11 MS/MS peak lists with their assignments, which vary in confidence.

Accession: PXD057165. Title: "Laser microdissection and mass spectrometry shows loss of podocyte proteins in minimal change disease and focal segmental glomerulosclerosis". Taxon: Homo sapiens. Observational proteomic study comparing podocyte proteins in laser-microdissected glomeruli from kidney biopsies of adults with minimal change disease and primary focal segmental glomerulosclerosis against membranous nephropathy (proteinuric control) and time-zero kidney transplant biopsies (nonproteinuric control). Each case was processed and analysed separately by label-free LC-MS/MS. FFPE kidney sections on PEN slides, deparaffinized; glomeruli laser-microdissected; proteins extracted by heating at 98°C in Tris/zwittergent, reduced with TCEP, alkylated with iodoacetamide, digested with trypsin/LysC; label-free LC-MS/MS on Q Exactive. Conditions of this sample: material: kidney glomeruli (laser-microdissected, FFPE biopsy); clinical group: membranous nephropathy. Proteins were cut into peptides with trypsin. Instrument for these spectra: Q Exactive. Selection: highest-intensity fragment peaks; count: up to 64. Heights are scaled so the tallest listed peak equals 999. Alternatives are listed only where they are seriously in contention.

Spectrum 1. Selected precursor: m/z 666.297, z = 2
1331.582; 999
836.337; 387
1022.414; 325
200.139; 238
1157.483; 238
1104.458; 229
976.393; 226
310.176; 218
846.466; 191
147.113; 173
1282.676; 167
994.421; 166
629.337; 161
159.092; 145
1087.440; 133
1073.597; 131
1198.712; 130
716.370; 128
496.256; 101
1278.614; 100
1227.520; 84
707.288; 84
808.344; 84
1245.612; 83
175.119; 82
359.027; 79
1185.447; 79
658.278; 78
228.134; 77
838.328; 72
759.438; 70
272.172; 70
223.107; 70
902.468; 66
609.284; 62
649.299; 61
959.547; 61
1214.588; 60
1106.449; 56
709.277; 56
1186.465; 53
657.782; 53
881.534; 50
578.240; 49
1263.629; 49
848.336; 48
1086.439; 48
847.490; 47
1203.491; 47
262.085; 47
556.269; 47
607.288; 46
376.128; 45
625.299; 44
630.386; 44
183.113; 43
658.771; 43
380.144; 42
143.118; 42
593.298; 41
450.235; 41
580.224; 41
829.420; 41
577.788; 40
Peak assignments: y1 at 147.113, y2 at 310.176, y3 at 496.256, y4 at 625.299, y7 at 976.393, y8 at 1104.458, y9²⁺ at 609.284, b2 at 228.134, b6 at 707.288, b7 at 836.337, b8 at 1022.414, y4-H2O at 607.288, y6-NH3 at 808.344, y8-H2O at 1086.439, y8-NH3 at 1087.440, a2 at 200.139, a8 at 994.421, precursor-NH3²⁺ at 657.782, precursor at 1331.582, Imm-W at 159.092, precursor-NH3²⁺ isotope at 658.278
Suggested sequence: NLQEAEEWYK, carrying a sodium ion in place of a proton (+21.982 Da) at an undetermined site (90%)

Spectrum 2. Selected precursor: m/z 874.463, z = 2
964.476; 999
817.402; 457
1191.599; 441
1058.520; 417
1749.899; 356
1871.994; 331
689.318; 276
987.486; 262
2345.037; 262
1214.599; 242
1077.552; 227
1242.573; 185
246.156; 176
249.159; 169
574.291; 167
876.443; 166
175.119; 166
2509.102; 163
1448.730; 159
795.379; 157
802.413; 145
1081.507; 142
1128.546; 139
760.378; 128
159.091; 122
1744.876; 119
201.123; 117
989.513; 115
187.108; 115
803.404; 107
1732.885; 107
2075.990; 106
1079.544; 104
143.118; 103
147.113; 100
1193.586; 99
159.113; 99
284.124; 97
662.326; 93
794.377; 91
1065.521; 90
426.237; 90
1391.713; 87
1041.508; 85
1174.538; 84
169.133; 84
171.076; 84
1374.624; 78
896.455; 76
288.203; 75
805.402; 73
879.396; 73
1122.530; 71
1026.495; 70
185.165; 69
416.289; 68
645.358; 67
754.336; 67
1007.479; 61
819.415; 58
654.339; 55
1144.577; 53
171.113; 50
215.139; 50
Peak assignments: y1 at 147.113, y4 at 416.289, y6 at 645.358, y7 at 760.378, y8 at 817.402, y9 at 964.476, y10 at 1077.552, y11 at 1191.599, y13 at 1391.713, y14 at 1448.730, b2 at 187.108, b5-H2O at 426.237, b7-NH3 at 654.339, a2 at 159.113
Suggested sequence: SVIGSLNIFGN[+0.9840]NDGVLK (95%)
Protein: Partitioning defective 3 homolog B (PARD3B, Q8TEW8)
Protein's organism: Homo sapiens

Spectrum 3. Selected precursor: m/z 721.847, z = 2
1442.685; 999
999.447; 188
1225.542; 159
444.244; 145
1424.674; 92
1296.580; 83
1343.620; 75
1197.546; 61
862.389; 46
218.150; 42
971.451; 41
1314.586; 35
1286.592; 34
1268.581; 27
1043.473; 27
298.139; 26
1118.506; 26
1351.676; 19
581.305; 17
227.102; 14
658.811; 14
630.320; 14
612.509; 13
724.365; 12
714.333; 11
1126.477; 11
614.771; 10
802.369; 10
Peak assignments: y2 at 218.150, y4 at 444.244, y5 at 581.305, y10 at 1286.592, y11 at 1343.620, b7 at 862.389, b8 at 999.447, b10 at 1225.542, b11 at 1296.580, y10-H2O at 1268.581, a8 at 971.451, a10 at 1197.546, precursor at 1442.685, internal PEA at 298.139
Suggested sequence: VGSKC[+57.0215]C[+57.0215]K[+42.0106]HPEAK (85%)
Protein: Albumin (ALB, P02768)
Protein's organism: Homo sapiens

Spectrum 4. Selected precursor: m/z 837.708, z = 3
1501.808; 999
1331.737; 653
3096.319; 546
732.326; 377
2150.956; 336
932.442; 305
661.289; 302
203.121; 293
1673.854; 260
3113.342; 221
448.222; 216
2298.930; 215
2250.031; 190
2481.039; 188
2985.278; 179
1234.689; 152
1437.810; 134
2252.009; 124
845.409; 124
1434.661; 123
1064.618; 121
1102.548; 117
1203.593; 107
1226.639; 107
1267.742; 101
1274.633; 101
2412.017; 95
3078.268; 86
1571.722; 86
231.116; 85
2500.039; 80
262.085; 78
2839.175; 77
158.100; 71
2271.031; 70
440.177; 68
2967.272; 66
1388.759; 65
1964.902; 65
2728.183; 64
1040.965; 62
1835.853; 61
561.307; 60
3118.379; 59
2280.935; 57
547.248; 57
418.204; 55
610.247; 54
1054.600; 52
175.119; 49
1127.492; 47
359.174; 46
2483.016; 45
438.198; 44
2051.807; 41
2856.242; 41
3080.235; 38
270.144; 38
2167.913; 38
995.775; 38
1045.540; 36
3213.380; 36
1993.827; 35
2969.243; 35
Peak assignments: no assignments
Suggested sequence: none found

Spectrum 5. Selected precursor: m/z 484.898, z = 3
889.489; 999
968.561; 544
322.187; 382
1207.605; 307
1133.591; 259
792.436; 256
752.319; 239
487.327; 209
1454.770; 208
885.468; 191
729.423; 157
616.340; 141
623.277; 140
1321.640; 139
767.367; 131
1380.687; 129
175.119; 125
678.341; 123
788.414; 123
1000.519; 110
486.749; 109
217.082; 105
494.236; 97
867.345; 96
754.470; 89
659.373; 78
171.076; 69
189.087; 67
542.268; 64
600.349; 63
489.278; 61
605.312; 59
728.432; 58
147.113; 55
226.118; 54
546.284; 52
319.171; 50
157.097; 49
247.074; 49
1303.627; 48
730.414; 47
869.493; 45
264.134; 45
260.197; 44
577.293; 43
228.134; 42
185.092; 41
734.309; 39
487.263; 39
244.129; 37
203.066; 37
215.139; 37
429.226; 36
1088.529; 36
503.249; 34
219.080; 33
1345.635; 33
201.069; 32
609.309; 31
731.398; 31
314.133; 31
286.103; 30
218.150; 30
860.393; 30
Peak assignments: y1 at 175.119, y6 at 792.436, y7 at 889.489, y11 at 1321.640, b2 at 247.074, y8-H2O at 1000.519, y11-H2O at 1303.627, a2 at 219.080
Suggested sequence: MDSTEPPYSQK[+14.0157]R (35%)

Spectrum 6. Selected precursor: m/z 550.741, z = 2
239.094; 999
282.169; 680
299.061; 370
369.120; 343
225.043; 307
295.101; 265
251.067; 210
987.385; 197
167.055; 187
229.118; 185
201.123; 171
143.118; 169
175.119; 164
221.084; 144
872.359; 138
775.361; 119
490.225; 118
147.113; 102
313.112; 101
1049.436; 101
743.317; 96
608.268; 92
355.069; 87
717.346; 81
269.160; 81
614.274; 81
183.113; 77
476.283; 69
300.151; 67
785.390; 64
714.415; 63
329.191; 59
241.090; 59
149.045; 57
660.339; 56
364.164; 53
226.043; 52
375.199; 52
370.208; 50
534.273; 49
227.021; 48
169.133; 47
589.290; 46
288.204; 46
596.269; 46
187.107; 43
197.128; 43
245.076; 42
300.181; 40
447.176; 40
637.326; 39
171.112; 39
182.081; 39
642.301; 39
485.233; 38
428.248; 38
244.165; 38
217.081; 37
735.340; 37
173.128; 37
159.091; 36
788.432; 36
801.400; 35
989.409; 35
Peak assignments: y2 at 269.160, y3 at 370.208, y4 at 485.233, y5 at 614.274, y6 at 743.317, y7 at 872.359, y8 at 987.385, b2 at 229.118, y5-H2O at 596.269, a2 at 201.123
Suggested sequence: LDEEEDTHL (90%)
Protein: Podocalyxin (PODXL, O00592)
Protein's organism: Homo sapiens
Peptide ends: one end was not made by the enzyme

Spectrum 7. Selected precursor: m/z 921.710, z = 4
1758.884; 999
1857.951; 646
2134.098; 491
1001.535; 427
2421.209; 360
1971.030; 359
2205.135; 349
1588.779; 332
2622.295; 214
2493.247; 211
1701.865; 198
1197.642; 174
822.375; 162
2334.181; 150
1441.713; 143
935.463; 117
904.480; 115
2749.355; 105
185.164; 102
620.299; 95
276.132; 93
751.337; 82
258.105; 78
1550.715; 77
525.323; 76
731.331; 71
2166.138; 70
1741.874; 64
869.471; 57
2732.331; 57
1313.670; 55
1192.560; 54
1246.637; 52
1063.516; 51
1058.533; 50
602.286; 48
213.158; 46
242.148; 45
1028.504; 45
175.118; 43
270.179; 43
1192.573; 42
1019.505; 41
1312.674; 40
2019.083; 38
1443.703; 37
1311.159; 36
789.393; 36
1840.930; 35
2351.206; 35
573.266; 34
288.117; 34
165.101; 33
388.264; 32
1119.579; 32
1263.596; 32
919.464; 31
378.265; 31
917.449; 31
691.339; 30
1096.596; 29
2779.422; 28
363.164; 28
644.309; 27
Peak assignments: y1 at 175.118, y3 at 388.264, y4 at 525.323, y7 at 869.471, y9 at 1096.596, y10 at 1197.642, y11 at 1312.674, y12 at 1441.713, y13 at 1588.779, y14 at 1701.865, y15 at 1758.884, y16 at 1857.951, y17 at 1971.030, y18 at 2134.098, y19 at 2205.135, y20 at 2334.181, y21 at 2421.209, y22²⁺ at 1246.637, y24 at 2749.355, b2 at 276.132, b3 at 363.164, b6 at 620.299, b7 at 751.337, b8 at 822.375, b9 at 935.463, b10 at 1063.516, b11 at 1192.560, b12 at 1263.596, b15 at 1550.715, y16-NH3 at 1840.930, y24-NH3 at 2732.331, b6-H2O at 602.286, precursor-NH3⁴⁺ at 917.449, internal LV-CO at 185.164, internal LV at 213.158, internal LQ at 242.148, internal QE at 258.105, internal LVG at 270.179, internal EAS at 288.117, y11 isotope at 1313.670
Suggested sequence: FQSSAVMALQEASEAYLVGLFEDTNLC[+57.0215]AIHAK[+14.0157]R (90%)
Protein: Histone H3.2 (H3C15, Q71DI3)
Protein's organism: Homo sapiens

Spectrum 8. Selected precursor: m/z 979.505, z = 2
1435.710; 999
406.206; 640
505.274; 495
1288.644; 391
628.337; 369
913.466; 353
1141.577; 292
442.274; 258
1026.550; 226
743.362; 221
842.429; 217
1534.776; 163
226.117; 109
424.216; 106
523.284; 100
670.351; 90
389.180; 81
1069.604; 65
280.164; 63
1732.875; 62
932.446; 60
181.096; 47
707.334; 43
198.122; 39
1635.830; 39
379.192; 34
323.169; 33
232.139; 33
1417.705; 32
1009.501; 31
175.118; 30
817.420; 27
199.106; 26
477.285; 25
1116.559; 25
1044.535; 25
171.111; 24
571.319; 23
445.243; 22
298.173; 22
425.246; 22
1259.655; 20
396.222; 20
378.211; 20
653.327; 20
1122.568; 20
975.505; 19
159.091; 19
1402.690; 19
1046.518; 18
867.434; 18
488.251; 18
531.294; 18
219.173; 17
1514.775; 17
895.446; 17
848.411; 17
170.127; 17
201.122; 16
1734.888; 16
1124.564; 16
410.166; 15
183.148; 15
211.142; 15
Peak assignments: y1 at 175.118, y2 at 232.139, y6 at 670.351, b2 at 201.122, b3 at 298.173, y6-NH3 at 653.327, b3-H2O at 280.164
Suggested sequence: LSPC[+57.0215]PPTRSPPPSTLHGR via the M+1 peak (35%)

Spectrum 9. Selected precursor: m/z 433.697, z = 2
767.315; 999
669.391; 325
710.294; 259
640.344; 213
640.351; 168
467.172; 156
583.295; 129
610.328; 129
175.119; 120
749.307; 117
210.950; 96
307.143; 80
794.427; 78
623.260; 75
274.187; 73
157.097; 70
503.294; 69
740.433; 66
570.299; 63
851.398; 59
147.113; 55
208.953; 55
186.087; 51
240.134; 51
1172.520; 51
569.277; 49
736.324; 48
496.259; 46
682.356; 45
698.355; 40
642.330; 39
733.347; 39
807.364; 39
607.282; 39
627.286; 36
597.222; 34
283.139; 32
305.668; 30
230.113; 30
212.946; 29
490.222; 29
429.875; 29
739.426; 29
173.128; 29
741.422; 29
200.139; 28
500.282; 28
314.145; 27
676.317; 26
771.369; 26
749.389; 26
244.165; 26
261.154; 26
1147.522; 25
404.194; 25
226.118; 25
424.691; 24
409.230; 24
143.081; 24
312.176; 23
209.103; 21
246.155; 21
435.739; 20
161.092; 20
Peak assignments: y1 at 147.113, y2 at 307.143, y3 at 467.172, y4 at 623.260, y5 at 710.294, y6 at 767.315, b2 at 157.097, y6-H2O at 749.307, b3-H2O at 226.118, precursor-H2O²⁺ at 424.691
Suggested sequence: VGSK[+27.9949]C[+57.0215]C[+57.0215]K (90%)
Protein: Albumin (ALB, P02768)
Protein's organism: Homo sapiens

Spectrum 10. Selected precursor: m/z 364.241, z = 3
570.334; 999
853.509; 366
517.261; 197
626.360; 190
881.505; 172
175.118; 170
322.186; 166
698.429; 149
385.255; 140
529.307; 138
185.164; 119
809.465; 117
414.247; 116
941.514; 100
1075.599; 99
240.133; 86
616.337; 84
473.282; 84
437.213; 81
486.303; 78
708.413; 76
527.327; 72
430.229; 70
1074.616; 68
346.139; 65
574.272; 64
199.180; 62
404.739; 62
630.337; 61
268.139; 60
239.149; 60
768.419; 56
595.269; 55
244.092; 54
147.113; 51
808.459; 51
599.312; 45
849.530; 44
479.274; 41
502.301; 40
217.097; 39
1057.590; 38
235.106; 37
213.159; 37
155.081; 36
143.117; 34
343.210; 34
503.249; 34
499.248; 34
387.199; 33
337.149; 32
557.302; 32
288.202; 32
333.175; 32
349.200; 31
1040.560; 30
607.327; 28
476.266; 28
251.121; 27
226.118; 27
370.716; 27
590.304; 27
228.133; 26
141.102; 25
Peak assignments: no assignments
Suggested sequence: unidentified

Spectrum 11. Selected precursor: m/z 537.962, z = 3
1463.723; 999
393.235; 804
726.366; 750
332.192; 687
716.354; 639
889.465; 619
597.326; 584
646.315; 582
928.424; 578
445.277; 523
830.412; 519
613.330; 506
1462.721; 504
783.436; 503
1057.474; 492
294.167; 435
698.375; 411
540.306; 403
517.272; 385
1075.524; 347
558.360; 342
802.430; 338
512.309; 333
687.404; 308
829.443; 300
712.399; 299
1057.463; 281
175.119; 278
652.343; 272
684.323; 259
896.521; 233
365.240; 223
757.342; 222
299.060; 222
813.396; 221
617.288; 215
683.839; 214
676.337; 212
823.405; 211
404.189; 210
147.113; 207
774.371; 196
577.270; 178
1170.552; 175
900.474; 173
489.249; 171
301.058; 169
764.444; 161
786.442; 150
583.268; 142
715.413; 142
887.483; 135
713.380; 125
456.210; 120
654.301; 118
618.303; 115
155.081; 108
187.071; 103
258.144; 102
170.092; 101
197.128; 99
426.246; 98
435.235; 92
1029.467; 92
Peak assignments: y1 at 175.119, y5 at 617.288, y6 at 716.354, y7 at 829.443, y8 at 900.474, b6 at 613.330, b7 at 712.399, b8 at 783.436, b9 at 896.521
Suggested sequence: K[+14.0157]VGAENVAIVEPSER (30%) or KVGAE[+14.0157]NVAIVEPSER (5%)